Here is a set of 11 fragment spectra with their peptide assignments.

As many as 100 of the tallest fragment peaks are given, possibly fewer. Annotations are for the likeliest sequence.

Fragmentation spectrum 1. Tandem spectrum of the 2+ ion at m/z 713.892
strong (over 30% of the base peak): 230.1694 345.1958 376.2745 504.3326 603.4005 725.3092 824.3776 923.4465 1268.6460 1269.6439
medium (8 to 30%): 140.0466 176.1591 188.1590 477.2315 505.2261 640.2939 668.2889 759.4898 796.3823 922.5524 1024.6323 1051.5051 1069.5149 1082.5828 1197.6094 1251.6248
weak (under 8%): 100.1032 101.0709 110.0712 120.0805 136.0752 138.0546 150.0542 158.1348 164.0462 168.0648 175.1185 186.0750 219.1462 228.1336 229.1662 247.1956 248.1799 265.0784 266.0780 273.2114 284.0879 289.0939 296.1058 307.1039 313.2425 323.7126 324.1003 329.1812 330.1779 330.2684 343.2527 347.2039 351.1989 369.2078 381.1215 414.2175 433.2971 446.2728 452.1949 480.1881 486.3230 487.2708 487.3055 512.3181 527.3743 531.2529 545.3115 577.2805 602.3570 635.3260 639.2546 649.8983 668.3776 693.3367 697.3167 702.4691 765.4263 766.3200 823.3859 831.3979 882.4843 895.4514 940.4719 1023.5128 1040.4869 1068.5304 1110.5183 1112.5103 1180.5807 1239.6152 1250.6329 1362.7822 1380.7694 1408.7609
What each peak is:
376.27  y1
504.33  y2
603.40  y3
702.47  y4
759.49  y5
922.55  y6
1082.58  y7
345.20  b1
505.23  b2
668.29  b3
725.31  b4
824.38  b5
923.45  b6
1051.51  b7
486.32  y2-H2O
487.31  y2-NH3
477.23  a2
640.29  a3
697.32  a4
796.38  a5
895.45  a6
1023.51  a7
228.13  VQ internal
296.11  C(+57.02)Y-CO internal
324.10  C(+57.02)Y internal
381.12  C(+57.02)YG internal
480.19  C(+57.02)YGV internal
101.07  imm(Q)
136.08  imm(Y)
230.17  cleaved tag
Rank 1: (+229.16)-DC(+57.02)YGVVQK(+229.16)
Confidence: 99%

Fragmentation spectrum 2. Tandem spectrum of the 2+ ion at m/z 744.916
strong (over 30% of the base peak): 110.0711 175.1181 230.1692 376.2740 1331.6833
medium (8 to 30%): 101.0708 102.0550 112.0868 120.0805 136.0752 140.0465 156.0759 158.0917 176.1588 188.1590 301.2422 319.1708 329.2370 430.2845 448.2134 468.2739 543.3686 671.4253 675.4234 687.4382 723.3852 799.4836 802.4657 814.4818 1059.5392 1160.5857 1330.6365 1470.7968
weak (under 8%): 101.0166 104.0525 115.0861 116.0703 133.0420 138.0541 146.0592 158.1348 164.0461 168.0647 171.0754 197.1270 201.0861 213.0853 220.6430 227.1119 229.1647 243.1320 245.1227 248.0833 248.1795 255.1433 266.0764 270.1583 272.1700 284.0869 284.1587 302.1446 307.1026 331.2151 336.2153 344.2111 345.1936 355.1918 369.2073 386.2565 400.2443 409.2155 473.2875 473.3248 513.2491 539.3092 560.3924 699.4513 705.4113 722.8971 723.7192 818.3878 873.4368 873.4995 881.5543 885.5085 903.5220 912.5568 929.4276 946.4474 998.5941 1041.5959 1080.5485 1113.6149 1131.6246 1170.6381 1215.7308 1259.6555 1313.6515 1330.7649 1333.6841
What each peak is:
175.12  y1
319.17  y3
448.21  y4
946.45  y8
1059.54  y9
1160.59  y10
329.24  b1
430.28  b2
543.37  b3
671.43  b4
799.48  b5
158.09  y1-NH3
245.12  y2-NH3
302.14  y3-NH3
929.43  y8-NH3
301.24  a1
101.07  imm(Q)
102.06  imm(E)
112.09  imm(R-NH3)
230.17  cleaved tag
Rank 1: (+229.16)-VTLQQLEEGSR
Confidence: 99%

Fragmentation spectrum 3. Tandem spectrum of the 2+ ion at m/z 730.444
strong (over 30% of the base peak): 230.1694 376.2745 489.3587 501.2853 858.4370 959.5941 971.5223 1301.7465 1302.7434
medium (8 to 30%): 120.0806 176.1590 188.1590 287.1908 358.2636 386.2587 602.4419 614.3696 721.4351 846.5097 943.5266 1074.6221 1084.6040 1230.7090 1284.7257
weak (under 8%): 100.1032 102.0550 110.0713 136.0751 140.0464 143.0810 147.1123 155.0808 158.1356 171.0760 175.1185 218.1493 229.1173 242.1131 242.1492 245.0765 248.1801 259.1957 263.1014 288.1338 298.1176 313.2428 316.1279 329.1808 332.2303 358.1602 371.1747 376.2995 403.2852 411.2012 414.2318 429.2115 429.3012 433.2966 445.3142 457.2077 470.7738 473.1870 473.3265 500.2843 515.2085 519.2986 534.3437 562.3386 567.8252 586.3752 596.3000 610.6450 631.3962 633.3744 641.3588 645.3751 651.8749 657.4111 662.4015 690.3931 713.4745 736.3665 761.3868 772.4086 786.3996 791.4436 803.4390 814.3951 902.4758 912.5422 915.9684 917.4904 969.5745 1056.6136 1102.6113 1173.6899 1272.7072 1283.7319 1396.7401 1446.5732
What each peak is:
376.27  y1
489.36  y2
602.44  y3
846.51  y5
959.59  y6
1074.62  y7
1173.69  y8
287.19  b1
386.26  b2
501.29  b3
614.37  b4
858.44  b6
971.52  b7
1084.60  b8
713.47  y4-H2O
1056.61  y7-H2O
259.20  a1
358.26  a2
586.38  a4
943.53  a7
721.44  parent-H2O++
229.12  DI internal
245.08  DE internal
358.16  IDE internal
473.19  DIDE internal
102.06  imm(E)
230.17  cleaved tag
Rank 1: (+229.16)-GVDIDEILK(+229.16)
Confidence: 99%

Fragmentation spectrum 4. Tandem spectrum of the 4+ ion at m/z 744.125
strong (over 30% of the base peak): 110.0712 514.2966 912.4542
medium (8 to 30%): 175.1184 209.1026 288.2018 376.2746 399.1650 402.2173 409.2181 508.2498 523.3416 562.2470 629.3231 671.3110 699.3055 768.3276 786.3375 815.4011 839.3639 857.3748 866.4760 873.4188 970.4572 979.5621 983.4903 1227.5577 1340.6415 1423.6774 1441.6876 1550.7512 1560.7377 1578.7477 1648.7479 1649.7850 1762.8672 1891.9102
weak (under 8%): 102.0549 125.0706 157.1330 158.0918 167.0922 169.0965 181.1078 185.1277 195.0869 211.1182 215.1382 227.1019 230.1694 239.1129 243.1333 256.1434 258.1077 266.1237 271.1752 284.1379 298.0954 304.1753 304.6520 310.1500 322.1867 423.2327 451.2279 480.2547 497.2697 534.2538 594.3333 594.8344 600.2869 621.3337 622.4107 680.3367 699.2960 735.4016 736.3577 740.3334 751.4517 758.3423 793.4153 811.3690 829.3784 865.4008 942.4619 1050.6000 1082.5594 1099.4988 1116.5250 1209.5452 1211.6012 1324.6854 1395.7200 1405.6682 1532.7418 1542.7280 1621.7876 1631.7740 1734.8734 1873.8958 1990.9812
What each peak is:
175.12  y1
288.20  y2
514.30  y4
629.32  y5
815.40  y6
912.45  y7
983.49  y8
1082.56  y9
1211.60  y10
1324.69  y11
1395.72  y12
402.22  b2
562.25  b3
699.31  b4
786.34  b5
857.37  b6
970.46  b7
1099.50  b8
1227.56  b9
1340.64  b10
1441.69  b11
1578.75  b12
1649.79  b13
1762.87  b14
1891.91  b15
1990.98  b16
158.09  y1-NH3
271.18  y2-NH3
497.27  y4-NH3
768.33  b5-H2O
839.36  b6-H2O
1209.55  b9-H2O
1423.68  b11-H2O
1560.74  b12-H2O
1631.77  b13-H2O
873.42  b14-NH3++
1873.90  b15-H2O
534.25  a3
671.31  a4
758.34  a5
829.38  a6
942.46  a7
1550.75  a12
1621.79  a13
1734.87  a14
157.13  AI-CO internal
169.10  AP internal
181.11  HA-CO internal
185.13  AI internal
209.10  HA internal
211.12  TH-CO internal
215.14  LT internal
227.10  PE internal
239.11  TH internal
243.13  IE internal
256.14  PW-CO internal
258.11  EQ internal
284.14  PW internal
298.10  C(+57.02)H internal
310.15  THA internal
322.19  HAI internal
399.17  PWD internal
409.22  HSAI internal
423.23  LTHA internal
451.23  HAIE internal
480.25  QLTH internal
102.05  imm(E)
110.07  imm(H)
230.17  cleaved tag
Rank 1: (+229.16)-GDC(+57.02)HSAIEQLTHAIEVAPWDPELR
Confidence: 99%

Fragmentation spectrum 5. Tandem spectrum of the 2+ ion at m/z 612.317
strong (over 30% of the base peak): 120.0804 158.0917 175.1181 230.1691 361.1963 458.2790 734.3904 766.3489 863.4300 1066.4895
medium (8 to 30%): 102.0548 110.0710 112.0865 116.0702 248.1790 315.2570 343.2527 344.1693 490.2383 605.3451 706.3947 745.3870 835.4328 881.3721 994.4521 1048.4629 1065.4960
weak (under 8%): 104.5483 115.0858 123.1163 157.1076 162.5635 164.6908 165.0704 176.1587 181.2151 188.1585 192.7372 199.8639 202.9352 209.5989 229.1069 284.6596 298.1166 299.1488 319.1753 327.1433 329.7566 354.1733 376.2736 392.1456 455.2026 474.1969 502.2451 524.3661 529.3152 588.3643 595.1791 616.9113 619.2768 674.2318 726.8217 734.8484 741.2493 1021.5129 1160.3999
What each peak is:
175.12  y1
361.20  y2
490.24  y3
619.28  y4
766.35  y5
881.37  y6
343.25  b1
458.28  b2
605.35  b3
734.39  b4
863.43  b5
157.11  y1-H2O
158.09  y1-NH3
344.17  y2-NH3
315.26  a1
706.39  a4
835.43  a5
392.15  DFE internal
102.05  imm(E)
112.09  imm(R-NH3)
120.08  imm(F)
230.17  cleaved tag
Rank 1: (+229.16)-LDFEEWR
Confidence: 99%

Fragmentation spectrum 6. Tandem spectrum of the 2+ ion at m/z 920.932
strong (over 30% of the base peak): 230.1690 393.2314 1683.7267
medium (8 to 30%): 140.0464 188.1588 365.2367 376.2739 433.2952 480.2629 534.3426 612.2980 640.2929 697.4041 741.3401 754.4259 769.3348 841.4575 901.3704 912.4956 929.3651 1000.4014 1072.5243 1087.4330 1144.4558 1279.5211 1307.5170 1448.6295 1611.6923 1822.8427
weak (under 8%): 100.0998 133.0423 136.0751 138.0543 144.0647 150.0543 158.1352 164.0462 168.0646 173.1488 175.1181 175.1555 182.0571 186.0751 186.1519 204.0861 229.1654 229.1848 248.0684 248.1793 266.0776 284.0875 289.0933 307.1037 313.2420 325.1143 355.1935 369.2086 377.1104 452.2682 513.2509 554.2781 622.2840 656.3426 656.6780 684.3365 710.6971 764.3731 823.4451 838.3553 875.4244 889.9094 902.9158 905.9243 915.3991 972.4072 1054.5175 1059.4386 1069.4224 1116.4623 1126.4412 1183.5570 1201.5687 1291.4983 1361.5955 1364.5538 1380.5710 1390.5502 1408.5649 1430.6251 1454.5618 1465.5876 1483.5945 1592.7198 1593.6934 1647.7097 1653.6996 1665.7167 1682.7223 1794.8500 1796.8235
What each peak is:
376.27  y1
433.30  y2
534.34  y3
697.40  y4
754.43  y5
841.46  y6
912.50  y7
1072.52  y8
1201.57  y9
1361.60  y10
1448.63  y11
393.23  b1
480.26  b2
640.29  b3
769.33  b4
929.37  b5
1000.40  b6
1087.43  b7
1144.46  b8
1307.52  b9
1408.56  b10
1465.59  b11
823.45  y6-H2O
1054.52  y8-H2O
1183.56  y9-H2O
1430.63  y11-H2O
622.28  b3-H2O
1069.42  b7-H2O
1126.44  b8-H2O
1390.55  b10-H2O
365.24  a1
452.27  a2
612.30  a3
741.34  a4
901.37  a5
972.41  a6
1059.44  a7
1116.46  a8
1279.52  a9
1380.57  a10
248.07  SC(+57.02) internal
377.11  SC(+57.02)E internal
133.04  imm(C(cam))
136.08  imm(Y)
230.17  cleaved tag
Rank 1: (+229.16)-YSC(+57.02)EC(+57.02)ASGYTGK(+229.16)
Confidence: 99%

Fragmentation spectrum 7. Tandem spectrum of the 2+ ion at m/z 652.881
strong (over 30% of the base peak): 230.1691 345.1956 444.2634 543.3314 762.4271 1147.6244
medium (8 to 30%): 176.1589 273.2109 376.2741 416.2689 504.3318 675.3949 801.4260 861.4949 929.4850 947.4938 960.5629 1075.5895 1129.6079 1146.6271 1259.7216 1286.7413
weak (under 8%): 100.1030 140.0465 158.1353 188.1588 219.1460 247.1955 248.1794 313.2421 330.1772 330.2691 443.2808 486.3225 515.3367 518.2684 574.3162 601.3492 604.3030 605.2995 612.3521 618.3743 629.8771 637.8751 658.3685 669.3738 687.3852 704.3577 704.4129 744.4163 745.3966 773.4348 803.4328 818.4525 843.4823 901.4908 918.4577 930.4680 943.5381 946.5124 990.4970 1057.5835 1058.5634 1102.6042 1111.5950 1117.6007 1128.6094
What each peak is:
376.27  y1
504.33  y2
618.37  y3
675.39  y4
762.43  y5
861.49  y6
960.56  y7
345.20  b1
444.26  b2
543.33  b3
687.39  b5
801.43  b6
929.49  b7
486.32  y2-H2O
601.35  y3-NH3
658.37  y4-NH3
744.42  y5-H2O
745.40  y5-NH3
843.48  y6-H2O
943.54  y7-NH3
612.35  b4-H2O
669.37  b5-H2O
416.27  a2
515.34  a3
773.43  a6
901.49  a7
230.17  cleaved tag
Rank 1: (+229.16)-DVVSGNQK(+229.16)
Confidence: 99%

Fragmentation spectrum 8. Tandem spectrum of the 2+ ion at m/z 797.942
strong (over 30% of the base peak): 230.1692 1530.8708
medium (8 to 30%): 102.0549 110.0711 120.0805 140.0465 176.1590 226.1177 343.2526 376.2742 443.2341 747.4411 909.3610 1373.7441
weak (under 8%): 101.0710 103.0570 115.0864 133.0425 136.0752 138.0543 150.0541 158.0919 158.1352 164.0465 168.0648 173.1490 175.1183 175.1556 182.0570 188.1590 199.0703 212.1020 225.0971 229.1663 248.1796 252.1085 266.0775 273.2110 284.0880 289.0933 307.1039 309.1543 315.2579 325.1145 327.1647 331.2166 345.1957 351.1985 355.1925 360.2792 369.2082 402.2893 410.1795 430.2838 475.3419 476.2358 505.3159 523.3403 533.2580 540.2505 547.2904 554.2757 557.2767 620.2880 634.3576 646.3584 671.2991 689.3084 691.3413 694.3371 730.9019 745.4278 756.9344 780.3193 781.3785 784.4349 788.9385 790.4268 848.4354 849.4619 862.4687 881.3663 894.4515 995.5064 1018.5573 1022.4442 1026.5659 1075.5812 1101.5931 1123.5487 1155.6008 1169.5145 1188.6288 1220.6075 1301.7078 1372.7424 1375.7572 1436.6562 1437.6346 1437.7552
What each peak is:
376.27  y1
505.32  y2
634.36  y3
747.44  y4
862.47  y5
1018.56  y7
343.25  b1
430.28  b2
848.44  b6
1101.59  y8-CH4SO
1188.63  y9-CH4SO
784.43  b6-CH4SO
1026.57  b8-CH4SO
1155.60  b9-CH4SO
315.26  a1
402.29  a2
788.94  parent-H2O++
102.05  imm(E)
230.17  cleaved tag
103.06  imm(E) isotope
Rank 1: (+229.16)-LSM(+15.99)GVDLEEK(+229.16)
Confidence: 90%

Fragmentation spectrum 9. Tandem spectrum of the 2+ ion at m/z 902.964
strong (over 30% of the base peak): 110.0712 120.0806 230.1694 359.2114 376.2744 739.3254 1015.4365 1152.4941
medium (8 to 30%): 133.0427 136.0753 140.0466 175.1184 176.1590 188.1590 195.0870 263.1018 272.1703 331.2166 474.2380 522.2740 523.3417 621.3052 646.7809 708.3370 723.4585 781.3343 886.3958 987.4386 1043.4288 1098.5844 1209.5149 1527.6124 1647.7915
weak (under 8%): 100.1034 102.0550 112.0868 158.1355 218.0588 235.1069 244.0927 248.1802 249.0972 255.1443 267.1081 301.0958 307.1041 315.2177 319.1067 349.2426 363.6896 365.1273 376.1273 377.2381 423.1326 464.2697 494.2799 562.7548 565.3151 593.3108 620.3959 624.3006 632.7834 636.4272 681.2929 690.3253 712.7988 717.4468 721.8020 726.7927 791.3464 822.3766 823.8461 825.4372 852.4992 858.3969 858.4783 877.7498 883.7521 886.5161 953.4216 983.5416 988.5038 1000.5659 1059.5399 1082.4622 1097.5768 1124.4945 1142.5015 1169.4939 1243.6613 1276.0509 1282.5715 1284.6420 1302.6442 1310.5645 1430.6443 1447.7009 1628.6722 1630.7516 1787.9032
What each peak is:
376.27  y1
523.34  y2
636.43  y3
723.46  y4
852.50  y5
983.54  y6
1097.58  y7
359.21  b1
522.27  b2
593.31  b3
708.34  b4
822.38  b5
953.42  b6
1082.46  b7
1169.49  b8
1282.57  b9
690.33  b4-H2O
331.22  a1
494.28  a2
565.32  a3
102.06  imm(E)
120.08  imm(F)
136.08  imm(Y)
230.17  cleaved tag
Rank 1: (+229.16)-EYADNMESLFK(+229.16)
Confidence: 99%

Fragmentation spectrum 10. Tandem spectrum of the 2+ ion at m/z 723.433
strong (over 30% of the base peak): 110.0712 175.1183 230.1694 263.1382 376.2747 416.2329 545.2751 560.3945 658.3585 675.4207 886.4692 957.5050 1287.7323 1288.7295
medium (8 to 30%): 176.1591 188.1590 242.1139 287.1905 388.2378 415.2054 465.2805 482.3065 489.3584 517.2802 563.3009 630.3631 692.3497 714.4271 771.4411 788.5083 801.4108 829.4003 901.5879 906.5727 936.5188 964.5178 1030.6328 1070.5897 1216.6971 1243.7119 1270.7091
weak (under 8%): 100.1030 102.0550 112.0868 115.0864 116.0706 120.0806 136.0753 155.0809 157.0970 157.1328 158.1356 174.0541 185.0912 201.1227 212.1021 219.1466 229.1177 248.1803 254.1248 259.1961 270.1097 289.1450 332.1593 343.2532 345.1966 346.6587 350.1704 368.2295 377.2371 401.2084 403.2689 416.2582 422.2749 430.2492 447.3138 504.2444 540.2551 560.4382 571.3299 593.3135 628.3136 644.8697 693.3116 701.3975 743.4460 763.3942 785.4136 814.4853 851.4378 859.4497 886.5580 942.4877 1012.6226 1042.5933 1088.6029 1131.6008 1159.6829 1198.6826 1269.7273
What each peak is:
376.27  y1
489.36  y2
560.39  y3
675.42  y4
788.51  y5
901.59  y6
1030.63  y7
1159.68  y8
287.19  b1
416.23  b2
545.28  b3
658.36  b4
771.44  b5
886.47  b6
957.51  b7
1070.59  b8
1012.62  y7-H2O
571.33  y8-H2O++
259.20  a1
388.24  a2
517.28  a3
630.36  a4
743.45  a5
1042.59  a8
714.43  parent-H2O++
201.12  ID-CO internal
229.12  ID internal
102.06  imm(E)
230.17  cleaved tag
Rank 1: (+229.16)-GEELIDALK(+229.16)
Confidence: 99%

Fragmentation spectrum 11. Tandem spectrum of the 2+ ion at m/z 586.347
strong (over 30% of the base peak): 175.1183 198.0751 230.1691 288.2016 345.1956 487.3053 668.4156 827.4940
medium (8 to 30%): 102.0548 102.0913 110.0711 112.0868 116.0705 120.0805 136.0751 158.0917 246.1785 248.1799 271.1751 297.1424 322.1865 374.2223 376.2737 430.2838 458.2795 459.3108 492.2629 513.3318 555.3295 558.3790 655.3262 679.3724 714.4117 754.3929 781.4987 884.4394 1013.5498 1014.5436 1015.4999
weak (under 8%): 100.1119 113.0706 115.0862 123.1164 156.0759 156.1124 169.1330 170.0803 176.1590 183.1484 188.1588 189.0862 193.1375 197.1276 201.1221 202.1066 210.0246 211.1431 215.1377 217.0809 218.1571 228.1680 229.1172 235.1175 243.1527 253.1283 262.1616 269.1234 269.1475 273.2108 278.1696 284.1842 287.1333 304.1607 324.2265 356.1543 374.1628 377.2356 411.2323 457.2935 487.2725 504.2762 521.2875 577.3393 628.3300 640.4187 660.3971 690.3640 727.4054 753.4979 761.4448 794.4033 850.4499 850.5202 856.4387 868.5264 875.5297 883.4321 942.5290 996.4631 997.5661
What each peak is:
175.12  y1
304.16  y2
504.28  y4
714.41  y6
827.49  y7
345.20  b1
458.28  b2
555.33  b3
668.42  b4
781.50  b5
868.53  b6
997.57  b7
158.09  y1-NH3
287.13  y2-NH3
374.16  y3-NH3
850.52  b6-H2O
430.28  a2
640.42  a4
577.34  parent-H2O++
324.23  LPI internal
102.05  imm(E)
112.09  imm(R-NH3)
230.17  cleaved tag
Rank 1: (+229.16)-DLPILSER
Confidence: 99%

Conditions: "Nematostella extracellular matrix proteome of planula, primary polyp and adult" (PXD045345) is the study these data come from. This one is from Nematostella vectensis. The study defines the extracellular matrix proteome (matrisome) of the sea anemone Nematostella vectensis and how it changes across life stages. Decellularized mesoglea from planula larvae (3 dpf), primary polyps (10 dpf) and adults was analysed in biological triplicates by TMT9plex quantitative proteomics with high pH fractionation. Proteolysis: trypsin. Acquired on Q Exactive.